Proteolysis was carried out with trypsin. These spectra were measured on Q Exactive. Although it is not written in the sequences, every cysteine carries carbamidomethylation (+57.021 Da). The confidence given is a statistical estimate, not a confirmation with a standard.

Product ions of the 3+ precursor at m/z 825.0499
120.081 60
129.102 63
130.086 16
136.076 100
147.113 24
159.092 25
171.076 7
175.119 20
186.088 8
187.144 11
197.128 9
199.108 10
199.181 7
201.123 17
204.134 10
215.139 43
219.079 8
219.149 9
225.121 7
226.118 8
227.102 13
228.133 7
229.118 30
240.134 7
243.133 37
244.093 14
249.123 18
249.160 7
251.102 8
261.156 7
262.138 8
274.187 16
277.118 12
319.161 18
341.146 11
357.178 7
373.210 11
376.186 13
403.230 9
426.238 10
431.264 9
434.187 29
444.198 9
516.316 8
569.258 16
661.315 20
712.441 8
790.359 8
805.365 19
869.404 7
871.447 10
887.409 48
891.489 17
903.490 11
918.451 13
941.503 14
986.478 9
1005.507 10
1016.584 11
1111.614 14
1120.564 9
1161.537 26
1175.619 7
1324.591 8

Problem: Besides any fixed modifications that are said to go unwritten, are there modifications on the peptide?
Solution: Yes, the peptide is modified: deamidation on N20.

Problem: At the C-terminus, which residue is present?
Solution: K, lysine.

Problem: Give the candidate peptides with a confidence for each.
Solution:
#1 KGSWAGSMLQDYYVPEGGLN(+0.98)GDK 99%

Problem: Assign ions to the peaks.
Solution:
mz,ion
129.102,y1-H2O
130.086,y1-NH3
136.076,imm Y
147.113,y1
159.092,imm W
228.133,int GGL
244.093,int EGG
262.138,y2
319.161,y3
341.146,int PEGG
357.178,int LQD
434.187,y4
569.258,int PEGGLN(+0.98)
661.315,y7
790.359,y8
805.365,b8
869.404,y9-H2O
887.409,y9
918.451,b9
986.478,y10
1161.537,b11
1324.591,b12